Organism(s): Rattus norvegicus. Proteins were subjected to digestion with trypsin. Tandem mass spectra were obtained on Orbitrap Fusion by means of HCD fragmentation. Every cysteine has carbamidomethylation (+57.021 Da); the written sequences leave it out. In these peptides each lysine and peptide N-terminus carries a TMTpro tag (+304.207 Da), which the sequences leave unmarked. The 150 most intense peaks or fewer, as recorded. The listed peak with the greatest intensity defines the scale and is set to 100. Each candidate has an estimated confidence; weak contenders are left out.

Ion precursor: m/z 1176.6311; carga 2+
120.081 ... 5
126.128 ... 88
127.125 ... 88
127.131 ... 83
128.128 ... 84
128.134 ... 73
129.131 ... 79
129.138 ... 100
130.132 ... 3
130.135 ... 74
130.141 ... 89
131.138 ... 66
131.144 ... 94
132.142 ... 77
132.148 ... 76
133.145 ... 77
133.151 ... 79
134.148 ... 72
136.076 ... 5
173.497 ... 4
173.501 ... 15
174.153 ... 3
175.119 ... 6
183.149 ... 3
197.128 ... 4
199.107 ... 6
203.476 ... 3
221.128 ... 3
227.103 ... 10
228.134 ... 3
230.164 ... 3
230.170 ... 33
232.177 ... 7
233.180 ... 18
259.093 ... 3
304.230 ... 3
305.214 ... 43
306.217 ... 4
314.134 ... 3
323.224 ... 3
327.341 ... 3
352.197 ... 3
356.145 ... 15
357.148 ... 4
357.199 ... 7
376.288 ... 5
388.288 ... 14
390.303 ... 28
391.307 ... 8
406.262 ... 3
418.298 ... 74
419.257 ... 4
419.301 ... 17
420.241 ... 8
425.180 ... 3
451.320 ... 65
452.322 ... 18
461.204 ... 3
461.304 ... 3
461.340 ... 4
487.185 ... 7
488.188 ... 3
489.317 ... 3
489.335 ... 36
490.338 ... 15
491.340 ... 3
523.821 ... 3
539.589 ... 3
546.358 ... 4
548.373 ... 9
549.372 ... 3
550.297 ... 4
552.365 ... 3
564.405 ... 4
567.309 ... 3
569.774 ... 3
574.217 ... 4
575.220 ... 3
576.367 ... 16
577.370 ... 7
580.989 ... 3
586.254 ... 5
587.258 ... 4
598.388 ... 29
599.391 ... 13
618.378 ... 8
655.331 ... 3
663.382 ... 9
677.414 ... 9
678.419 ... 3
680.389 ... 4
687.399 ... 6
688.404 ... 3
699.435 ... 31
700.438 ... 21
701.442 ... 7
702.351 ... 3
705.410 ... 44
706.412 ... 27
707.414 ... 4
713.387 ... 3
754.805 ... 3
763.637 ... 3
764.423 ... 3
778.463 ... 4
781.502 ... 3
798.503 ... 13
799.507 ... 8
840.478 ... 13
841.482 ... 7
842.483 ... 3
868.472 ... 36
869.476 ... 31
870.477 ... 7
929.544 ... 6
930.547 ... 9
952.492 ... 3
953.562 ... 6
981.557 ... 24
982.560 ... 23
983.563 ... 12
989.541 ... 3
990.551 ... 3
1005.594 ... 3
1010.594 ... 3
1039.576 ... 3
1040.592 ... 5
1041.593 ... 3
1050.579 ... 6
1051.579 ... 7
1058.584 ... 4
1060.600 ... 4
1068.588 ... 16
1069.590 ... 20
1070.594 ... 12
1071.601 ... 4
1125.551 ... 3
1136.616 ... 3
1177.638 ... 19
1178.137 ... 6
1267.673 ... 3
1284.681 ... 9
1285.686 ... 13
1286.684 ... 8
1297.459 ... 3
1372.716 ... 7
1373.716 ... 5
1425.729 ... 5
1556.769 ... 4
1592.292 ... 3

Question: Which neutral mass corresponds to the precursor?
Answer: It is 2351.248 Da, since (m/z − 1.00728) × 2 gives that value.

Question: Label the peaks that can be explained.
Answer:
y1: 451.32
y2: 598.39
y3: 699.44
y4: 798.50
y5: 929.54
y6: 1058.58
y8: 1284.68
b1: 418.30
b2: 489.34
b3: 576.37
b4: 705.41
b5: 868.47
b6: 981.56
b7: 1068.59
b4-H2O: 687.40
b7-H2O: 1050.58
a1: 390.30
a2: 461.34
a3: 548.37
a4: 677.41
a5: 840.48
a6: 953.56
a7: 1040.59
internal PE-CO: 199.11
internal PE: 227.10
internal EE: 259.09
internal SPE: 314.13
internal PEE: 356.15
internal EMVT: 461.20
internal PEEM: 487.19
internal PEEMV: 586.25
imm(F): 120.08
imm(Y): 136.08
whole tag: 305.21
reporter: 126.13
reporter: 127.13
reporter: 127.13
reporter: 128.13
reporter: 128.13
reporter: 129.13
reporter: 129.14
reporter: 130.13
reporter: 130.14
reporter: 130.14
reporter: 131.14
reporter: 131.14
reporter: 132.14
reporter: 132.15
reporter: 133.15
reporter: 133.15
reporter: 134.15
whole tag iso1: 306.22
internal PEE iso1: 357.15
a1 iso1: 391.31
b1 iso1: 419.30
y1 iso1: 452.32
internal PEEM iso1: 488.19
b2 iso1: 490.34
b2 iso2: 491.34
a3 iso1: 549.37
b3 iso1: 577.37
internal PEEMV iso1: 587.26
y2 iso1: 599.39
a4 iso1: 678.42
b4-H2O iso1: 688.40
y3 iso1: 700.44
y3 iso2: 701.44
b4 iso1: 706.41
b4 iso2: 707.41
y4 iso1: 799.51
a5 iso1: 841.48
a5 iso2: 842.48
b5 iso1: 869.48
b5 iso2: 870.48
b6 iso1: 982.56
b6 iso2: 983.56
a7 iso1: 1041.59
b7-H2O iso1: 1051.58
b7 iso1: 1069.59
b7 iso2: 1070.59
b7 iso3: 1071.60
y8 iso1: 1285.69
y8 iso2: 1286.68

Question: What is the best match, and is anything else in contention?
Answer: LASEYLSPEEMVTFK
Est. probability: 0.99

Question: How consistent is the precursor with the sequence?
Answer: The theoretical m/z is 1176.6363, which gives an error of -4.4 ppm.

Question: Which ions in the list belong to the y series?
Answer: y1, y2, y3, y4, y5, y6 and y8.

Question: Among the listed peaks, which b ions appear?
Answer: b1, b2, b3, b4, b5, b6 and b7.